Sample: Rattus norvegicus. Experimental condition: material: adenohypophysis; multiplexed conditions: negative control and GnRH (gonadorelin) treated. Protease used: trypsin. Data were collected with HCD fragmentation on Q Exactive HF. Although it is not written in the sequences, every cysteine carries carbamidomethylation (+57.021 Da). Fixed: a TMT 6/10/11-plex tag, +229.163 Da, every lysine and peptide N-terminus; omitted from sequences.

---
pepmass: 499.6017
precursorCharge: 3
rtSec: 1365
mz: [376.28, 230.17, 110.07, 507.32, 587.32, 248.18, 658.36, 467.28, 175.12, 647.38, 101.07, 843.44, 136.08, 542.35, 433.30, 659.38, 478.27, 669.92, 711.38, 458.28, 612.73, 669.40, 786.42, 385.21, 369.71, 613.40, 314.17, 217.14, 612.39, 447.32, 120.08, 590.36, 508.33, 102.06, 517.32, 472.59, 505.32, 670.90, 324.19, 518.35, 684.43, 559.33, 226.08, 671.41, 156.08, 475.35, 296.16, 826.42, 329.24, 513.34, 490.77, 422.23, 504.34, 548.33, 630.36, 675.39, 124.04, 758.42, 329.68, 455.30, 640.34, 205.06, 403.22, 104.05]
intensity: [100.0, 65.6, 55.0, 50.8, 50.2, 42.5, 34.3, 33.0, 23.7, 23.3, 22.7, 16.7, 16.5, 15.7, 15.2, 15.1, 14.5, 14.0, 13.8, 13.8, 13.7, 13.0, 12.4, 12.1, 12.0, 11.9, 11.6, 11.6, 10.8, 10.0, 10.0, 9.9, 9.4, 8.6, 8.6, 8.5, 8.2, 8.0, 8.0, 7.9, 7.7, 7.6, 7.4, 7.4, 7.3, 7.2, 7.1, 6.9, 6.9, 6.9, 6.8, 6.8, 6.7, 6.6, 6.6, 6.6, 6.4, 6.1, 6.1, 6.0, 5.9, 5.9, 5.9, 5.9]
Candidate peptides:
1. VEEAQGM(+15.99)MK	very high, 98%
Theoretical neutral mass: 1495.7780 Da
Share of listed intensity explained: 47%
Backbone bonds with an ion: 8 of 8
Precursor neutral mass: 1495.783 Da
Order not fixed by the main ion series: none
Annotation:
- 376.28: y1
- 507.32: y2
- 711.38: y4
- 329.24: b1
- 458.28: b2
- 587.32: b3
- 658.36: b4
- 786.42: b5
- 843.44: b6
- 647.38: y4-CH4SO
- 640.34: b4-H2O
- 826.42: b6-NH3
- 559.33: a3
- 630.36: a4
- 758.42: a5
- 478.27: p-CH4SO(3+)
- 101.07: Imm-Q
- 102.06: Imm-E
- 104.05: Imm-M
- 230.17: whole tag